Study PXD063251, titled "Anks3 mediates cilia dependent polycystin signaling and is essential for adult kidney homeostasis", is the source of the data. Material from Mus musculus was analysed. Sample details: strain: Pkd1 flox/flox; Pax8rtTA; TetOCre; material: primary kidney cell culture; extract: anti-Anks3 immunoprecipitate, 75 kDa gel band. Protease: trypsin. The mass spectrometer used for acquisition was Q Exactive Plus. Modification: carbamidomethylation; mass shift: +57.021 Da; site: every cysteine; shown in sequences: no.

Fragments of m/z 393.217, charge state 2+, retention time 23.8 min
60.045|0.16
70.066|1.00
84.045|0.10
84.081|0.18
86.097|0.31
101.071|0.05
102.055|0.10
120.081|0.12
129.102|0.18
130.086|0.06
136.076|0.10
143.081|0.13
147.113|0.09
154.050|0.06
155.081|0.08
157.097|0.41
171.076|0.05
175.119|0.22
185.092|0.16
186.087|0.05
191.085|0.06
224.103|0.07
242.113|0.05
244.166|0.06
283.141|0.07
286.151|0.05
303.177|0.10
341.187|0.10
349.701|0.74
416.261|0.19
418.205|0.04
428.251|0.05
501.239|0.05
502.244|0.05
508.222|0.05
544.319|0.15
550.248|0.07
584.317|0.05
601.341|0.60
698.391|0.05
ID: SPGQLQR
Assignment confidence: very strong, 99%
Alternatives: -
Modified residues: none | Molecular formula: C32H56N12O11 | Calculated mass: 784.4192 Da | Bond coverage: 6 of 6 | Order not fixed by the main ion series: none
Annotation: 70.066 = immonium P, 349.701 = y6++, 601.341 = y5+, 157.097 = a2+, 86.097 = immonium L/I, 175.119 = y1+, 416.261 = y3+, 185.092 = b2+, 60.045 = a1+, 544.319 = y4+, 84.045 = immonium Q-NH3, 303.177 = y2+, 341.187 = y6-NH3++, 155.081 = PG internal, 224.103 = b3-H2O+, 283.141 = PGQ internal, 584.317 = y5-NH3+, 698.391 = y6+, 101.071 = immonium Q, 242.113 = b3+, 286.151 = y2-NH3+, 186.087 = GQ internal